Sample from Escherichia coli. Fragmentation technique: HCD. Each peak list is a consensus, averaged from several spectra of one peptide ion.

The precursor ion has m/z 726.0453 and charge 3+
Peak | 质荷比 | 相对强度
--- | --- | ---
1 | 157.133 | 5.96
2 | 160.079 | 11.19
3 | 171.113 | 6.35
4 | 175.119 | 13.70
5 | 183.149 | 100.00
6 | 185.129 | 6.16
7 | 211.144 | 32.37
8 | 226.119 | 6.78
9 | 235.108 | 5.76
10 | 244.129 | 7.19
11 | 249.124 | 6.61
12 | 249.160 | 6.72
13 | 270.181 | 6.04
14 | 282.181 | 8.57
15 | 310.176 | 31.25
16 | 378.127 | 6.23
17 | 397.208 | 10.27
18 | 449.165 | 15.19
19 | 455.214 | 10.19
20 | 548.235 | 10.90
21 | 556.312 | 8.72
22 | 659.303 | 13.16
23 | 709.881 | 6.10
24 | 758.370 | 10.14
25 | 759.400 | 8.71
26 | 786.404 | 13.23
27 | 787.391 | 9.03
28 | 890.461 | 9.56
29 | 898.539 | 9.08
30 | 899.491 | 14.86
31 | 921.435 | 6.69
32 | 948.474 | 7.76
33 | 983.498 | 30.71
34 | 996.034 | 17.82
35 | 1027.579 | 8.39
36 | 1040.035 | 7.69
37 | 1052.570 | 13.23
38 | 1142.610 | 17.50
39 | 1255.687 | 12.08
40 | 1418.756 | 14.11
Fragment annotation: 310.18 -> y2 +YK; 556.31 -> y4 +FV; 786.40 -> y6 +TE; 899.49 -> y7 +L; 1027.58 -> y8 +K; 1142.61 -> y9 +D; 1255.69 -> y10 +I; 1418.76 -> y11 +Y; 709.88 -> y11(2+); 890.46 -> y14(2+) +FDV; 983.50 -> y16(2+) +AD; 1040.04 -> y17(2+) +I; 211.14 -> b2 +PI; 282.18 -> b3 +A; 397.21 -> b4 +D; 659.30 -> b6 +FD; 758.37 -> b7 +V; 921.44 -> b8 +Y; 183.15 -> a2; 157.13 -> int IA-CO; 185.13 -> int IA; 244.13 -> int DK; 378.13 -> int DFD; 449.17 -> int ADFD
Proposed peptide: PIADFDVYIDKLTEFVYK [99%]
Mods: none; Elemental formula: C105H154N20O30; Monoisotopic mass: 2175.1140 Da; Intensity explained: 73%; Cleavages seen: 13 of 17; Protein match: NADP-dependent malic enzyme (maeB, P76558); Residues the ladder does not order: F5-D6, T13-E14, F15-V16, Y17-K18